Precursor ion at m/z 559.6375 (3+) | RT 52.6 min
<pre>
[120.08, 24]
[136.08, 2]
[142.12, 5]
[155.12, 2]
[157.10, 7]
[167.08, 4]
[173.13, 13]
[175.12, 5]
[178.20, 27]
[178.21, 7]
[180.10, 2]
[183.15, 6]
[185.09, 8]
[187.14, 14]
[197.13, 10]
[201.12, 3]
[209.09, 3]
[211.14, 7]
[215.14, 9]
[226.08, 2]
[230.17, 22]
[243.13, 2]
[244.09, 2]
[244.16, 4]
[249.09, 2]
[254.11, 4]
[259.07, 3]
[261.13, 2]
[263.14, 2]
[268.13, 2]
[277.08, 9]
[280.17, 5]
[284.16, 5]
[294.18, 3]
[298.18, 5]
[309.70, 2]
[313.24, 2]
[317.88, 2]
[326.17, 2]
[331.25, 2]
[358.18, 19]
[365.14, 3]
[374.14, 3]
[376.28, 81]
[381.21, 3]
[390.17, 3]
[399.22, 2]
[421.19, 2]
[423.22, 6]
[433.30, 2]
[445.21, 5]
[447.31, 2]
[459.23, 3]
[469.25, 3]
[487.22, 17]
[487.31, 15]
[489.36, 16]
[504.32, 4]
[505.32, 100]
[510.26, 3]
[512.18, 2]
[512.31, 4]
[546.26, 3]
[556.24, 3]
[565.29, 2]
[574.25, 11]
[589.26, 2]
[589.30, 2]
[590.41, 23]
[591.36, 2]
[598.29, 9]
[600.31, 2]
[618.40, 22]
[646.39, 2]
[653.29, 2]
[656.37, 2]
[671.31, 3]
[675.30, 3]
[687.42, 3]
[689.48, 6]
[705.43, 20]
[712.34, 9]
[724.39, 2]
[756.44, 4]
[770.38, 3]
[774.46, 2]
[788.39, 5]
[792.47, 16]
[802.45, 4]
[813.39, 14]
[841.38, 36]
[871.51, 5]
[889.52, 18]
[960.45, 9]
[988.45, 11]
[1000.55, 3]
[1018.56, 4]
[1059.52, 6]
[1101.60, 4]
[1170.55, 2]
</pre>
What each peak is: 376.28 is y1 +K(+229.16); 505.32 is y2 +E; 618.40 is y3 +I; 309.70 is y3++; 705.43 is y4 +S; 792.47 is y5 +S; 889.52 is y6 +P; 1018.56 is y7 +E; 215.14 is b2 +IT; 399.22 is b4 +SP; 512.31 is b5 +L; 788.39 is b7 +M(+15.99)E; 487.31 is y2-H2O; 244.16 is y2-H2O++; 687.42 is y4-H2O; 774.46 is y5-H2O; 871.51 is y6-H2O; 1000.55 is y7-H2O; 1101.60 is y8-CH4SO; 197.13 is b2-H2O; 284.16 is b3-H2O; 381.21 is b4-H2O; 724.39 is b7-CH4SO; 770.38 is b7-H2O; 187.14 is a2; 157.10 is internal SP-CO; 167.08 is internal SP-H2O; 173.13 is internal SI-CO; 183.15 is internal PL-CO; 185.09 is internal SP; 201.12 is internal SI; 211.14 is internal PL; 243.13 is internal IE; 249.09 is internal M(+15.99)E-CO; 259.07 is internal M(+15.99)E-H2O; 261.13 is internal LM(+15.99); 277.08 is internal M(+15.99)E; 280.17 is internal SPL-H2O; 298.18 is internal SPL; 358.18 is internal PLM(+15.99); 374.14 is internal M(+15.99)EP; 390.17 is internal LM(+15.99)E; 445.21 is internal SPLM(+15.99); 487.22 is internal PLM(+15.99)E; 671.31 is internal PLM(+15.99)EPS; 230.17 is cleaved tag
Proposed peptides:
- ITSPLM(+15.99)EPSSIEK(+229.16) (0.99)
Mods: oxidation on M6 and a TMT 6/10/11-plex tag on K13
Precursor mass error: +0.1 ppm
Share of listed intensity explained: 62%

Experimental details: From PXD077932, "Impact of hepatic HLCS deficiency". The sample was obtained from Mus musculus. Experimental condition: run type: fraction series; material: liver; genotype: Hlcs floxed; time: 24 h fasted; tmt mix: eGFP-injected control and iCre-injected Hlcs liver knockout; fraction: 19. Enzyme: trypsin. Fragmentation was carried out by HCD, with Orbitrap Fusion Lumos as the instrument.